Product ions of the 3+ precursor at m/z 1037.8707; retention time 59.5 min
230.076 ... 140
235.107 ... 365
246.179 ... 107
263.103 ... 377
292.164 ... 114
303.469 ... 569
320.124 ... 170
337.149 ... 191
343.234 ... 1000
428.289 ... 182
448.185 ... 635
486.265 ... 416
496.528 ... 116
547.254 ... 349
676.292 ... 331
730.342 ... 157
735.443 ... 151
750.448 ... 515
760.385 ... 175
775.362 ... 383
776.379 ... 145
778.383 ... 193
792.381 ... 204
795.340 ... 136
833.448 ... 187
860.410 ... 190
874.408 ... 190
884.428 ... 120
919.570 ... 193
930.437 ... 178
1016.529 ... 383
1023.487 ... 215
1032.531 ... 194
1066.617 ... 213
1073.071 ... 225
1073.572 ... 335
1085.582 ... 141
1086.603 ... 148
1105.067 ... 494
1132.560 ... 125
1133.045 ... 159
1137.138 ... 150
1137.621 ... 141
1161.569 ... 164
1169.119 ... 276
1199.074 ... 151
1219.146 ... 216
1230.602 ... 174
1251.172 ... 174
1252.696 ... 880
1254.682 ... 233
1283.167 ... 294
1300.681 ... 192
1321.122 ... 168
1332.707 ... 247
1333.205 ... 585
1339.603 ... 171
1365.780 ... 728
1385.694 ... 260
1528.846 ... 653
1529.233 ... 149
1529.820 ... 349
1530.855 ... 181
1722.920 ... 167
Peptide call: DFGQVEVKPEM[+15.9949]IGHYLGEFALTYKPVK - 0.99
Precursor error: +3.7 ppm
Explained intensity: 63%
Bond coverage: 19 of 26
Protein's organism: Drosophila melanogaster
Identified fragments: 235.107 [a2]; 246.179 [y2]; 263.103 [b2]; 292.164 [internal YK]; 320.124 [b3]; 343.234 [y3]; 448.185 [b4]; 547.254 [b5]; 676.292 [b6]; 735.443 [y6]; 775.362 [b7]; 792.381 [b14++]; 833.448 [y14++]; 919.570 [y8]; 930.437 [b16++]; 1016.529 [p-CH4SO+++]; 1023.487 [b18++]; 1066.617 [y9]; 1073.071 [y19-CH4SO++]; 1073.572 [y19-CH4SO++ 13C]; 1105.067 [y19++]; 1132.560 [b20++]; 1169.119 [y20++]; 1230.602 [b22-H2O++]; 1251.172 [y22-CH4SO++]; 1252.696 [y11]; 1283.167 [y22++]; 1321.122 [b23++]; 1332.707 [y23++]; 1333.205 [y23++ 13C]; 1365.780 [y12]; 1528.846 [y13]; 1722.920 [y15]

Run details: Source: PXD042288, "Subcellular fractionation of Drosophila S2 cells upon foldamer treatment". Sample: Drosophila melanogaster. Cells were separated with a subcellular protein fractionation kit with an adapted MNase step, then digested by iST with SP3. Peptides were run on nanoLC C18 with a 50-min gradient and DDA on a Q Exactive HF or Orbitrap Exploris 480. Experimental condition: material: cultured cells; medium: Schneider's Drosophila medium; time: 48 h. Proteins were digested with trypsin. For these measurements the instrument was Q Exactive HF and fragmentation was done by HCD.